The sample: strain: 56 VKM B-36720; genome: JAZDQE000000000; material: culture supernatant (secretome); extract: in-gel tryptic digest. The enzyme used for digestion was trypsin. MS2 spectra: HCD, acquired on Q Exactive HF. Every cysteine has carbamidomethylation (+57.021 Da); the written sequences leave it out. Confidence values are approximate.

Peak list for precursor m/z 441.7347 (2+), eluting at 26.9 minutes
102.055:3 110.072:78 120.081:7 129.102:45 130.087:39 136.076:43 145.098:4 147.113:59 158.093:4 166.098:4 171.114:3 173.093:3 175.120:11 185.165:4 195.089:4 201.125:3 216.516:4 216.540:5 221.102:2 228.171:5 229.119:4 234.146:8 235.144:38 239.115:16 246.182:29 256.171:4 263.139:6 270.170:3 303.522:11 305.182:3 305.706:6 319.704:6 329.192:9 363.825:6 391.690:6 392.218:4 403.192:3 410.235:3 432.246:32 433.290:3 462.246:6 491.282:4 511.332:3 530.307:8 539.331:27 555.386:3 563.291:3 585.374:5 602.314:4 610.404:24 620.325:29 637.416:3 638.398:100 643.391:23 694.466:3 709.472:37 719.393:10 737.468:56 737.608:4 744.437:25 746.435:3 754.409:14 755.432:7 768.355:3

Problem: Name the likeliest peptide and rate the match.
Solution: YVEVSASK
P(correct): 0.99

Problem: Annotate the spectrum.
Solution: {"imm(E)": 102.055, "y1-H2O": 129.102, "y1-NH3": 130.087, "imm(Y)": 136.076, "y1": 147.113, "y2": 234.146, "a2": 235.144, "b2": 263.139, "y3": 305.182, "y4": 392.218, "y5": 491.282, "y6-H2O": 602.314, "y6": 620.325, "y7": 719.393}

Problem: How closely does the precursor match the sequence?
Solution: The calculated m/z equals 441.7320; accordingly, the error equals +6.1 ppm.

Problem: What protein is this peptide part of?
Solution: CARDB protein (DFP98_12710, A0A3D9IMG3, Cohnella phaseoli), residues 940 to 947.